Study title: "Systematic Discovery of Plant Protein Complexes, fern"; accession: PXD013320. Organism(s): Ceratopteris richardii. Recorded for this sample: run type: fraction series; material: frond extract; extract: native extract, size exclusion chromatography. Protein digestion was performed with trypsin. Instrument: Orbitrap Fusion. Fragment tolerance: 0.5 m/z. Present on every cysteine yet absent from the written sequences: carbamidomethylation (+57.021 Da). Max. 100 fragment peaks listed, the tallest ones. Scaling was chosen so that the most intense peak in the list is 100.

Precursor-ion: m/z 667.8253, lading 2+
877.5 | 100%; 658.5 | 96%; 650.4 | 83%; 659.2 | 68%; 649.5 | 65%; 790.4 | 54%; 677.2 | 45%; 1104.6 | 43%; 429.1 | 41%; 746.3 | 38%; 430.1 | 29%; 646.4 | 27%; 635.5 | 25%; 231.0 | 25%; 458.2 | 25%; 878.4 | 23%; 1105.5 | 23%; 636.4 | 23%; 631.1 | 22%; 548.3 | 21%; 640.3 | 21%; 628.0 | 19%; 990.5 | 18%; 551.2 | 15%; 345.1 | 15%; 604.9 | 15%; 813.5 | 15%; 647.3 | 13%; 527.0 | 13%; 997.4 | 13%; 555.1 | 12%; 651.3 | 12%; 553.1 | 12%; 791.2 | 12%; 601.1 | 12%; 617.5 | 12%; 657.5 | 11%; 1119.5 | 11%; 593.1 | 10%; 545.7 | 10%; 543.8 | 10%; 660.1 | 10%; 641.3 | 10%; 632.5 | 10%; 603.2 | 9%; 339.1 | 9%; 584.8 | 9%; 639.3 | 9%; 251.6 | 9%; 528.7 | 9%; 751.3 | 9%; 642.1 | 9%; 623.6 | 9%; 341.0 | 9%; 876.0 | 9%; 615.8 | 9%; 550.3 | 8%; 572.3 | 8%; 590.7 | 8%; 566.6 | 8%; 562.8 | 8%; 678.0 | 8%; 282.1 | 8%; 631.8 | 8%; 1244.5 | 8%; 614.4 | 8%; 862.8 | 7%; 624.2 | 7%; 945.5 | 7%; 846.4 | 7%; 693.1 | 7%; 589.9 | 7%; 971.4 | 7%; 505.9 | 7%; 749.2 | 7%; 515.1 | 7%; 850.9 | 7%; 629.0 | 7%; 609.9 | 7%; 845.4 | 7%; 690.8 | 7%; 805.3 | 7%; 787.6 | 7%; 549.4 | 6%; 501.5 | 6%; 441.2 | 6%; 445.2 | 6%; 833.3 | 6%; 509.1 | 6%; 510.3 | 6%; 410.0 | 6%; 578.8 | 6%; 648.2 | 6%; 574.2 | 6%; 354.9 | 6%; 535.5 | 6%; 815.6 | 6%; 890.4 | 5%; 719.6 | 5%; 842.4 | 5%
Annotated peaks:
ion	m/z
y5	548.3
y6 +E	677.2
y7 +I	790.4
y8 +S	877.5
y9 +L	990.5
y10 +N	1104.6
y11^2 +E	617.5
b2 +TE	231.0
b3 +N	345.1
b4 +L	458.2
b4-17	441.2
b6-18	640.3
precursor-18^2	659.2
y5 isotope	549.4
b6-18 isotope	641.3
y6 isotope	678.0
y7 isotope	791.2
y8 isotope	878.4
y10 isotope	1105.5
Matches:
* TENLSIEENASK	99%
Modifications: none
Formula: C54H91N15O24
Calculated monoisotopic mass: 1333.6361 Da
Share of listed intensity explained: 34%
Observed mass: 1333.636 Da
Residues the ladder does not order: E8-K12